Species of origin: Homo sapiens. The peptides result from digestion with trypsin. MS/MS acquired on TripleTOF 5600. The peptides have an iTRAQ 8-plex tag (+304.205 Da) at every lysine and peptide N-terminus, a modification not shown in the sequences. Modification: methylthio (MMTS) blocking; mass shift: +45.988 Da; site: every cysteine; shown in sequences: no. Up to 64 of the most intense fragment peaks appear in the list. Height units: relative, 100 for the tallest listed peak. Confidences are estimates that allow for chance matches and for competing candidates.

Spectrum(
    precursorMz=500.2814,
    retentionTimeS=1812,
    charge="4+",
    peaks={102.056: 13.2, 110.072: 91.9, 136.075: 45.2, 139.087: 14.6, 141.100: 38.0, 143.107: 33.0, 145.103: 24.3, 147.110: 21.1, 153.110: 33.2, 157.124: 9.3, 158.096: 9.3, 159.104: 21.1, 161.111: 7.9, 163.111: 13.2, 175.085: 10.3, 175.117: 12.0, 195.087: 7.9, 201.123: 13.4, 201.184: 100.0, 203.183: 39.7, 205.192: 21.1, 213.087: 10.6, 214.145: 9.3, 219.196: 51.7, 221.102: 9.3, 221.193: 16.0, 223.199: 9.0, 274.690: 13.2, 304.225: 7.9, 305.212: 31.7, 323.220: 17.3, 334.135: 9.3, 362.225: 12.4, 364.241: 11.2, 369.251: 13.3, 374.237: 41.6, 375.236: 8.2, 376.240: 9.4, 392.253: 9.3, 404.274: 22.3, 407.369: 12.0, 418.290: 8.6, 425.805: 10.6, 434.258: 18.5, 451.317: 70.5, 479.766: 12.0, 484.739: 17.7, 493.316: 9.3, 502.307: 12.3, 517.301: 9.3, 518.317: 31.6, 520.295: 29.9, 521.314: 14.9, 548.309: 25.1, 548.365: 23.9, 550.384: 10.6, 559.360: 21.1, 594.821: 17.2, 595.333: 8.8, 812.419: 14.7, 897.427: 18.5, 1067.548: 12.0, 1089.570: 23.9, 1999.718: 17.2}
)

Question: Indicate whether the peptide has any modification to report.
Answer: None.

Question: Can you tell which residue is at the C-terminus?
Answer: Lysine (K).

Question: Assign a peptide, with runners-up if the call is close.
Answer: ENPHDAVVFHPK
P(correct): 0.99
Close rivals: -

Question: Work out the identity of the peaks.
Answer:
102.056  imm. E
110.072  imm. H
274.690  y2++
305.212  whole tag
434.258  b1
451.317  y1
484.739  b6++
520.295  a2
548.309  b2
548.365  y2
897.427  b5
1067.548  b7

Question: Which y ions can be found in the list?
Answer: y1 and y2.

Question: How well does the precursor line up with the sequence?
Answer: The error is +1.0 ppm, given a calculated m/z of 500.2809.

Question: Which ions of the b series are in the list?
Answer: b1, b2, b5, b6 and b7.